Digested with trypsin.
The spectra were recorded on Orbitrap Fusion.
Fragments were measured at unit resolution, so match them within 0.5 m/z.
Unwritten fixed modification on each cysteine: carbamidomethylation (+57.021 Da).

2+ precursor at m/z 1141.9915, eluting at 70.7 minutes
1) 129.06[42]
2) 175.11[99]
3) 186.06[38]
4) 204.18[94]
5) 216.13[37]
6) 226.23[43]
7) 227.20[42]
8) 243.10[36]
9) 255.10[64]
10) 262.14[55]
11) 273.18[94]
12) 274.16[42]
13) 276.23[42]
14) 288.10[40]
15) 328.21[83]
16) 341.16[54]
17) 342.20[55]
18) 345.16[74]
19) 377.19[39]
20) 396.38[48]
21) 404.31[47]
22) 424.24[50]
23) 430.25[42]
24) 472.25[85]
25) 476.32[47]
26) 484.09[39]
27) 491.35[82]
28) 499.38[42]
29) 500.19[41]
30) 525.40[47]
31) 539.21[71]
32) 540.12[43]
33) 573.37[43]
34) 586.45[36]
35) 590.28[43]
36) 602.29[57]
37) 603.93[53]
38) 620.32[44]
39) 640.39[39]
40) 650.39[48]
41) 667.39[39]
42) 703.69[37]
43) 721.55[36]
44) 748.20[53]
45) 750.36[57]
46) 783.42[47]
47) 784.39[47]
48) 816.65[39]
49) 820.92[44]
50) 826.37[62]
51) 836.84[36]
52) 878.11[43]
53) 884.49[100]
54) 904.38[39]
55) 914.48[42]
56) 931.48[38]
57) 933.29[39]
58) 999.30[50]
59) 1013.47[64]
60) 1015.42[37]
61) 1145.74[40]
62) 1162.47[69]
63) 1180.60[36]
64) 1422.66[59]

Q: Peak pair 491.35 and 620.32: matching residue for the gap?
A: gap=128.97; residue=glutamate (E); residue mass=129.04

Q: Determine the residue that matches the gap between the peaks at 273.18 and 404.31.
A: The residue matching the gap of 131.13 is methionine (M), residue mass 131.04.

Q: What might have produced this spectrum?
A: GTNMLDTGAPYYDTYETADGK
Chance of being right: 99%

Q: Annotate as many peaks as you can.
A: y8 = 884.49; b3 = 273.18; y2 = 204.18; y5 = 491.35; y10 = 1162.47; y15^2+ = 826.37; y12 = 1422.66; y7 = 783.42; b4 = 404.31; y6 = 620.32

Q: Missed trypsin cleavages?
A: No missed sites.

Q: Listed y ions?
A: y2, y5, y6, y7, y8, y10, y12 and y15.

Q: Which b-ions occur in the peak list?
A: b3 and b4.